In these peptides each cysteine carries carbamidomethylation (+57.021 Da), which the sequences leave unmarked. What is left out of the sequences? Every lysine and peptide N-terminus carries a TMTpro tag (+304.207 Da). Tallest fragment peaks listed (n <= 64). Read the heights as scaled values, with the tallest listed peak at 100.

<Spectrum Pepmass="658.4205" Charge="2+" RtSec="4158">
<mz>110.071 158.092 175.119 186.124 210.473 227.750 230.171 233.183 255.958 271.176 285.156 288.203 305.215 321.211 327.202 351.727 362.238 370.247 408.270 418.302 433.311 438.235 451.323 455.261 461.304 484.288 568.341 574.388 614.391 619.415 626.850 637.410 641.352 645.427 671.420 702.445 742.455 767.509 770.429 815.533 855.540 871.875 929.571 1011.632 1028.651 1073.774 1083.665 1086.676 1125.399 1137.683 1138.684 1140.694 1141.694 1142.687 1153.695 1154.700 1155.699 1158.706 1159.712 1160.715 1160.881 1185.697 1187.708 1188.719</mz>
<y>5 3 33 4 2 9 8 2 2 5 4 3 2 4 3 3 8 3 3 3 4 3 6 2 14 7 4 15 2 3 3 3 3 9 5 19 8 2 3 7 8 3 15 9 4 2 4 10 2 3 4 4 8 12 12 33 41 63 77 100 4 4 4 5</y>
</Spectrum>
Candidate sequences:
1) GVIAGLNVLR (prob. 99%)
Modified residues: only the fixed ones; Theoretical neutral mass: 1314.8308 Da; Precursor mass error: -3.3 ppm; Explained intensity: 27%; Bond coverage: 9 of 9; Measured neutral mass: 1314.826 Da; Residues the ladder does not order: none
Peak identities:
ion	m/z
y1-NH3	158.09
y1	175.12
y2-NH3	271.18
GLN internal	285.16
y2	288.20
whole tag	305.22
LNV internal	327.20
b1	362.24
y3-NH3	370.25
a2	433.31
b2	461.30
y4-NH3	484.29
b3	574.39
y5	614.39
b4	645.43
y6	671.42
b5	702.45
y7	742.46
b6	815.53
y8	855.54
b7	929.57
b8	1028.65

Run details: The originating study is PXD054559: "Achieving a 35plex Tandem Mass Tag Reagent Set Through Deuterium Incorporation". Organism of origin: Homo sapiens. Sample conditions: material: cells. The peptides result from digestion with trypsin. Fragmentation was done with HCD.